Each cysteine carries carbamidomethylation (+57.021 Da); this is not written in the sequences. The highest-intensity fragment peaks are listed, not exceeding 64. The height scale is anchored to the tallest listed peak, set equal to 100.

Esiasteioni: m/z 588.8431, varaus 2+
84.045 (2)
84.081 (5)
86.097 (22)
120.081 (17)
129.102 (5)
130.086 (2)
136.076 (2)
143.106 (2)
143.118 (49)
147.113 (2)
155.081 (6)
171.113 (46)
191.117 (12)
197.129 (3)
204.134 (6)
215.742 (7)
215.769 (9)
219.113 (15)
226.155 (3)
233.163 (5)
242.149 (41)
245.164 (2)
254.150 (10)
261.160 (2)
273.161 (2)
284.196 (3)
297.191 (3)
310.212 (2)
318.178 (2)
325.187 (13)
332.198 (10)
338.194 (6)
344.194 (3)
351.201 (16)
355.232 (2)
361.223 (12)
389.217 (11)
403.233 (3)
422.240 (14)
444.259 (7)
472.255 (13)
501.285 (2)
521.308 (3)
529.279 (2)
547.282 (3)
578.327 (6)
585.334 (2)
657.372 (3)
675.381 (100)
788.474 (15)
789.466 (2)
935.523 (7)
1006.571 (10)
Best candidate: AVAFIPGVAFGK
Posterior probability: 99%
Mods: none | Elemental formula: C58H89N13O13 | Monoisotopic mass: 1175.6703 Da | Matched intensity: 84% | Backbone bonds with an ion: 10 of 11 | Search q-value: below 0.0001 | From protein: Aminotransferase (IGS65_007805, A0AAX1K1Z3)
Fragment annotation:
- y7, 675.381
- a2, 143.118
- b2, 171.113
- b3, 242.149
- imm(L/I), 86.097
- imm(F), 120.081
- y3, 351.201
- int AF, 219.113
- y4, 422.240
- int PGVA, 325.187
- int PGVAF, 472.255
- a4, 361.223
- int AF-CO, 191.117
- b4, 389.217
- int AFI, 332.198
- int PGV, 254.150
- y10, 1006.571
- y6, 578.327
- int PG, 155.081
- y7^2+, 338.194
- y2, 204.134
- y1-H2O, 129.102
- imm(K-NH3), 84.081
- int FI-CO, 233.163
- y5, 521.308
- int VAF, 318.178
- int FI, 261.160
- y1, 147.113
- int PGVAFG, 529.279
- y1-NH3, 130.086

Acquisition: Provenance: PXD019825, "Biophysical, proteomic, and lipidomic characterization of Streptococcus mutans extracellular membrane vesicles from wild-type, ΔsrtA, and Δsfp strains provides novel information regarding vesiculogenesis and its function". organism=Streptococcus mutans serotype C. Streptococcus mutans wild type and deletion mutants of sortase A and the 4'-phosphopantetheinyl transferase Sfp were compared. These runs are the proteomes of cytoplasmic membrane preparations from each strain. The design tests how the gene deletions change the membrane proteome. Experimental condition: material: cytoplasmic membrane; medium: Terleckyj defined medium; genotype: sfp deletion. Enzyme used for proteolysis: trypsin. Spectrometer: Q Exactive HF.